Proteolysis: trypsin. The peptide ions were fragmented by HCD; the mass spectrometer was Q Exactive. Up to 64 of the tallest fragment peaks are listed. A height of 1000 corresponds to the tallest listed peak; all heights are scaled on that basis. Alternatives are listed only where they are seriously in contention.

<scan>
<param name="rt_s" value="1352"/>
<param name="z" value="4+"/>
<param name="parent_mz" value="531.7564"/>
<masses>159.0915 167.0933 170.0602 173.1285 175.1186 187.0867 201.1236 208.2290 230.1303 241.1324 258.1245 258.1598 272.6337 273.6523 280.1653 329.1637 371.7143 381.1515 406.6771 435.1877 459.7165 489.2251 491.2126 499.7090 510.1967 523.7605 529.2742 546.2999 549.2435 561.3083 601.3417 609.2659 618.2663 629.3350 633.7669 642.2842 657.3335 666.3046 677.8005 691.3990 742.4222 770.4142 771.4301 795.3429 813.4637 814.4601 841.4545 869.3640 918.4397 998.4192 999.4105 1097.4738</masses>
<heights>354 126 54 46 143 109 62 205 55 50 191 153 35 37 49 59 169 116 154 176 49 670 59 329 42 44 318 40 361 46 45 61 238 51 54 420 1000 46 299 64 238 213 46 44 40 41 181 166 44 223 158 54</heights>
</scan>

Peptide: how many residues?
Its length is 18 residues.

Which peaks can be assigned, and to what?
159.0915 is Imm-W | 173.1285 is a2 | 175.1186 is y1 | 201.1236 is b2 | 230.1303 is int(AW-CO) | 258.1245 is int(AW) | 381.1515 is int(EGH[Carbamidomethyl]) | 406.6771 is y6²⁺ | 435.1877 is y7²⁺ | 489.2251 is y4 | 499.7090 is y8²⁺ | 510.1967 is int(EGH[Carbamidomethyl]E) | 529.2742 is b5 | 549.2435 is y9²⁺ | 618.2663 is y5 | 629.3350 is a6 | 633.7669 is y10-NH3²⁺ | 642.2842 is y10²⁺ | 657.3335 is b6 | 677.8005 is y11²⁺ | 742.4222 is a7 | 770.4142 is b7 | 841.4545 is b8 | 869.3640 is y7 | 998.4192 is y8 | 1097.4738 is y9

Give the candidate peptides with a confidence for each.
SIRGDQIAWVEGH[Carbamidomethyl]EPGC[Carbamidomethyl]R
How sure: strong, 85%

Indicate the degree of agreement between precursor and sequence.
Compared with the calculated m/z (531.7564), the error amounts to -0.1 ppm.

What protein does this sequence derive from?
Prolyl hydroxylase EGLN2 (EGLN2, Q96KS0), residues 234 to 251.

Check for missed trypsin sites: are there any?
1 in total, after R3.

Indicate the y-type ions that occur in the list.
y1, y4, y5, y6, y7, y8, y9, y10 and y11.